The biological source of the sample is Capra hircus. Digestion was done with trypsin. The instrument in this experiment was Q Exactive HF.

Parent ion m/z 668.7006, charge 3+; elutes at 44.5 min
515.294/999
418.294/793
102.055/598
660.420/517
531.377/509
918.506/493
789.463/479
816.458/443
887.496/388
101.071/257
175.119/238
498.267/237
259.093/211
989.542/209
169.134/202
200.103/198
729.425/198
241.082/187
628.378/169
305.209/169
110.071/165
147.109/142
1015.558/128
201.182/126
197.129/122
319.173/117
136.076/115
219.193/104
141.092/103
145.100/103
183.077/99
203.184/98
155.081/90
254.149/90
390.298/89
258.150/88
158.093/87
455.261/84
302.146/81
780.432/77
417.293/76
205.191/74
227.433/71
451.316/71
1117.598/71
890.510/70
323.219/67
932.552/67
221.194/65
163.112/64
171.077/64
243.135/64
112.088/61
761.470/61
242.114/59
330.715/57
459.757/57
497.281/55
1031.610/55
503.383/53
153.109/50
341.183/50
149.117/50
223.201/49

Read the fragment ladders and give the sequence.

The 3+ precursor at m/z 668.7006 corresponds to a neutral mass of 2003.080 Da.

Take water plus a proton (19.018) as the start and read the y series from the C-terminus:
y1 175.119: +156.101 = R
y3 319.173: +144.054 = a gap that may be G + S (this step gives no order)
y5 515.294: +196.121 = a gap that may be P + V (this step gives no order)
y6 628.378: +113.084 = L/I
y7 729.425: +101.047 = T
y8 816.458: +87.033 = S
y9 887.496: +71.038 = A
y10 1015.558: +128.062 = Q
What is left from the last y ion to MH+: 988.53 = a gap that this step does not resolve

The b ions, taken from the N-terminus, build up from a proton (1.007):
b1 418.294: +417.287 = L/I with the terminal +304.21
b2 531.377: +113.083 = L/I
b3 660.420: +129.043 = E
b4 789.463: +129.043 = E
b5 918.506: +129.043 = E
b6 989.542: +71.036 = A
b7 1117.598: +128.056 = Q

Sequence with mass gaps: (itraq8)-LLEEEAQASTL<gap 196.121><gap 144.054>R. L = Leu or Ile.

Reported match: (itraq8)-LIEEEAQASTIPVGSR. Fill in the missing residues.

196.121: PV, 196.121 by calculation
144.054: GS, 144.053 by calculation
Whole peptide: calculated 2003.084 Da, measured 2003.080.

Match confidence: 99%
Annotation:
101.07 → immonium Q
102.06 → immonium E
112.09 → immonium R-NH3
158.09 → y(1)-NH3
169.13 → int PV-CO
175.12 → y(1)
197.13 → int PV
200.10 → int AQ
241.08 → int EE-H2O
243.14 → int IE
254.15 → int PVG
258.15 → y(5)++
259.09 → int EE
302.15 → y(3)-NH3
319.17 → y(3)
341.18 → int PVGS
390.30 → a(1)
418.29 → b(1)
497.28 → y(5)-H2O
498.27 → y(5)-NH3
503.38 → a(2)
515.29 → y(5)
531.38 → b(2)
628.38 → y(6)
660.42 → b(3)
729.43 → y(7)
761.47 → a(4)
789.46 → b(4)
816.46 → y(8)
887.50 → y(9)
890.51 → a(5)
918.51 → b(5)
989.54 → b(6)
1015.56 → y(10)
1117.60 → b(7)